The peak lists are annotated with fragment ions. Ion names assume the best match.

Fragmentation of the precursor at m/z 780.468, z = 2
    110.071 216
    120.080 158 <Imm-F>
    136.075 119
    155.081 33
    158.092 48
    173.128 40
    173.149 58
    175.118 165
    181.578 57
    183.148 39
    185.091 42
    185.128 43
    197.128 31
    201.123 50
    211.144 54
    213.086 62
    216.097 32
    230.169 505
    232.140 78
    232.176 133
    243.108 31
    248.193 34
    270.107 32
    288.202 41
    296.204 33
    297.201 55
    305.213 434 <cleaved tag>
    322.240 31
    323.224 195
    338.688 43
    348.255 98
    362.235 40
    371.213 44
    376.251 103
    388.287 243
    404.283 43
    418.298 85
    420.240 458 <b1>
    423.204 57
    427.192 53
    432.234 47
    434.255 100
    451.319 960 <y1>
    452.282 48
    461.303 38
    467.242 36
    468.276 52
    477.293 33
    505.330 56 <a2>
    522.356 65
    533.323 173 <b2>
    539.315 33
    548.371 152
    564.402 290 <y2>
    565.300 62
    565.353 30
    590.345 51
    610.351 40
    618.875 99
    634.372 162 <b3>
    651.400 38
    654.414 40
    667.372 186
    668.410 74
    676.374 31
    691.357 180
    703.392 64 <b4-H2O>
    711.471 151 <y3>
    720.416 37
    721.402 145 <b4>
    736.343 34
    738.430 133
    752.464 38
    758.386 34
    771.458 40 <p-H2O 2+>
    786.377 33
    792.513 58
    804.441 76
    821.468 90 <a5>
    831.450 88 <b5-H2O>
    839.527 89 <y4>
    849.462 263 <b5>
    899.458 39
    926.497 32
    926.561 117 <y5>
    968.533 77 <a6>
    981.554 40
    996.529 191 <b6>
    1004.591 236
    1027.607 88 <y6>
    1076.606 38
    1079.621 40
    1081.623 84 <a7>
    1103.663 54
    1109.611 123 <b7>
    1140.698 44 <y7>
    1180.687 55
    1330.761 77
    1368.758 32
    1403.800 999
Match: (tmtpro)-DLTSQFLK(tmtpro) - 0.99
Modified residues: a TMTpro tag on the N-terminus and a TMTpro tag on K8; Chemical formula: C59[13C]14H120N12[15N]4O20; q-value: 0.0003; Source protein: Protein Niban 1 (Niban1, Q3UW53); Position in protein: 53-60; Organism: Mus musculus; Measured neutral mass: 1558.921 Da; Residues the ladder does not order: none

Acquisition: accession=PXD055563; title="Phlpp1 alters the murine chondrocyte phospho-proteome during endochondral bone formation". The specimen is from Mus musculus. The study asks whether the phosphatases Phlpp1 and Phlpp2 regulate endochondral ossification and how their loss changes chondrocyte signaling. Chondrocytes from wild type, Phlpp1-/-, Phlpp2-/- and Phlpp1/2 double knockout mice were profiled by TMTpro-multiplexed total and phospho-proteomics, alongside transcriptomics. Digestion enzyme: trypsin. Analysis was carried out on Orbitrap Fusion Lumos.